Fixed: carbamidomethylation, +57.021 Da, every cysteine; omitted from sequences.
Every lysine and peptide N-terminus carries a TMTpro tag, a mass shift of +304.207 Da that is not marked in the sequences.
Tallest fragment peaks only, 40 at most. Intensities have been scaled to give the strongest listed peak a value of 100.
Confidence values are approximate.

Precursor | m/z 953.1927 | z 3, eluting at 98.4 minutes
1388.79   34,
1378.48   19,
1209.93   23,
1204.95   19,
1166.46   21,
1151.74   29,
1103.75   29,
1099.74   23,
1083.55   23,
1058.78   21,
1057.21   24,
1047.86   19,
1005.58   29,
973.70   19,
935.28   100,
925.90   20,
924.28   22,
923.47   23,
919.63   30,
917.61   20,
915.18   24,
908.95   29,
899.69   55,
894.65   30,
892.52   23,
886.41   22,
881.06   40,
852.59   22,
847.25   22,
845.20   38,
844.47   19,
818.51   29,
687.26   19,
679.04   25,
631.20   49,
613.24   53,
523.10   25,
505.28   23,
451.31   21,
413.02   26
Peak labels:
ion	m/z
y1	451.31
b9^2	679.04
y5-18	818.51
b5	894.65
y15-18^2	973.70
y10	1388.79
Best match: QQFEGYGLEIPDILNASNLK
Estimated probability: 60%
Neutral mass: 2856.556 Da

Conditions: The sample is from Homo sapiens. The sample: material: retina (macular punch inferior to fovea); mixed in multiplex: post-mortem interval 12 h and 18 h, 7 donors; fraction: high pH fraction 90% acetonitrile. Cleavage enzyme: trypsin. Acquisition details: instrument Orbitrap Eclipse, fragmentation CID. Fragment masses are of low resolution, good to about 0.5 m/z.